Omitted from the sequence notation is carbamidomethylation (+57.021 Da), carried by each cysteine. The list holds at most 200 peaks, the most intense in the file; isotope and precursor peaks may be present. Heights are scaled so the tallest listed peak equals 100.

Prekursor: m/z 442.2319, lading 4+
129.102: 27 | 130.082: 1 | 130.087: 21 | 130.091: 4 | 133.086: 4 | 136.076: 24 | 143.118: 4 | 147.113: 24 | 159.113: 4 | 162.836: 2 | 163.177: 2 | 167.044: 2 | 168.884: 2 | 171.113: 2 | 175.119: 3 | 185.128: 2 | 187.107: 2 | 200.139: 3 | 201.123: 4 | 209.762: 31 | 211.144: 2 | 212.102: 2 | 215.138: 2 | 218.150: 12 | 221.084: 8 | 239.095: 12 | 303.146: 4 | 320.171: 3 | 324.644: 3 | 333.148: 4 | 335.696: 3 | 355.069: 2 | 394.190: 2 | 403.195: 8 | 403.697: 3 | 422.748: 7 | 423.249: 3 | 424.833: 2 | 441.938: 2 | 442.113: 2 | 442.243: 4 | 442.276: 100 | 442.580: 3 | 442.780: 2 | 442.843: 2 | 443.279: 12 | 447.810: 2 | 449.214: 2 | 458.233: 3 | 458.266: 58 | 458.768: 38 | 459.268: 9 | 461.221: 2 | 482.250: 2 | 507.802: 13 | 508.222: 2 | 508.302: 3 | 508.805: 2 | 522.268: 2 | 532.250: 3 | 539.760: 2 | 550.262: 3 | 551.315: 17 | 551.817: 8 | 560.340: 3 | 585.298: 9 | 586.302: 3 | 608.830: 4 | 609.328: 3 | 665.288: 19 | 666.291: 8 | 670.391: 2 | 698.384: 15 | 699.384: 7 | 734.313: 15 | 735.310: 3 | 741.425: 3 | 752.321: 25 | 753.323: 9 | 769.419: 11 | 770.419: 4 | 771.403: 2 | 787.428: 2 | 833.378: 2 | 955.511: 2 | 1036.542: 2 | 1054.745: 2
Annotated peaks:
147.113: y_1
218.150: y_2
422.748: y_7++
458.266: y_8++
507.802: y_9++
551.315: y_10++
608.830: y_11++
320.171: b_2
449.214: b_3
550.262: b_4
665.288: b_5
333.148: b_5++
752.321: b_6
129.102: y_1-H2O
130.087: y_1-NH3
200.139: y_2-H2O
201.123: y_2-NH3
303.146: b_2-NH3
532.250: b_4-H2O
734.313: b_6-H2O
833.378: b_7-H2O
522.268: a_4
143.118: VA-CO internal
159.113: SV-CO internal
171.113: VA internal
185.128: LA internal
187.107: SV internal
136.076: imm Y
423.249: y_7++ 13C
458.768: y_8++ 13C
459.268: y_8++ 13C2
508.302: y_9++ 13C
508.805: y_9++ 13C2
551.817: y_10++ 13C
609.328: y_11++ 13C
666.291: b_5 13C
735.310: b_6-H2O 13C
753.323: b_6 13C
First choice: YRETDSVAVREELAK (confident)
Modified residues: none
Precursor error: -1.2 ppm
Cleavages seen: 9 of 14
Source protein: UvrABC system protein A (uvrA1, Q0KEM1)
Residues: 393-407
Species: Cupriavidus necator
Neutral mass: 1764.898 Da
Order not fixed by the main ion series: Y1-R2, V9-L13

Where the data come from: The sample was taken from Cupriavidus necator H16. Bead-beating lysis in urea/TEAB, DTT reduction, chloroacetamide alkylation, Lys-C and trypsin digestion, SPE cleanup; nanoLC C18 (50 cm) 90 min gradient on Q Exactive HF, data-dependent top-8 acquisition, label-free. Conditions of this sample: strain: H16 (DSM 428); genome: GCA_000009285.2; material: whole cells; setting: chemostat steady state; medium: minimal medium, ammonium limitation (fructose carbon source); dilution rate: 0.25 per hour. The protease here was trypsin. The measurements used Q Exactive HF as the mass spectrometer and HCD for fragmentation.